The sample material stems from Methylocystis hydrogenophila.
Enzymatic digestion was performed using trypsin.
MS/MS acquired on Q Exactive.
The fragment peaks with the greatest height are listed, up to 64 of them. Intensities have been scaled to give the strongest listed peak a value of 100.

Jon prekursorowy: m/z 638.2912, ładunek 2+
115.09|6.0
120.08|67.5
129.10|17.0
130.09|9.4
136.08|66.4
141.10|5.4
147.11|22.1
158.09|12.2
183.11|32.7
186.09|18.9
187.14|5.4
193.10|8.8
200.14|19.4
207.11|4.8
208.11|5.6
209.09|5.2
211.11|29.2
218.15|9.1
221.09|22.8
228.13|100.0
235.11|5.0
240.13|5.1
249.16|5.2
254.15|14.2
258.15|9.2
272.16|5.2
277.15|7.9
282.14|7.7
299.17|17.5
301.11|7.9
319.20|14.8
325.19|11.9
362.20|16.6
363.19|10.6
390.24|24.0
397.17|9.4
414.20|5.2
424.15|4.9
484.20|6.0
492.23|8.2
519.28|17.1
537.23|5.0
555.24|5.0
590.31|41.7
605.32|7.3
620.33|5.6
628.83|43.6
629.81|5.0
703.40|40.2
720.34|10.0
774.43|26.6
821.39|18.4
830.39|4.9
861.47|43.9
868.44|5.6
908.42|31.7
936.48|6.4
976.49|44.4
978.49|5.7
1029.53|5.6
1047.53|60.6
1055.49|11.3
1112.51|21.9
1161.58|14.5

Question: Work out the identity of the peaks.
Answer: 147.11 [y1 +K], 363.19 [y3 +SE], 492.23 [y4 +E], 605.32 [y5 +I], 720.34 [y6 +D], 821.39 [y7 +T], 908.42 [y8 +S], 1055.49 [y9 +F], 1112.51 [y10 +G], 221.09 [b2 +YG], 129.10 [y1-18], 130.09 [y1-17], 258.15 [y2-18], 193.10 [a2], 120.08 [Imm-F], 136.08 [Imm-Y]

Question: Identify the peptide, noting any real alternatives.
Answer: YGFSTDIESEK [very high, 99%]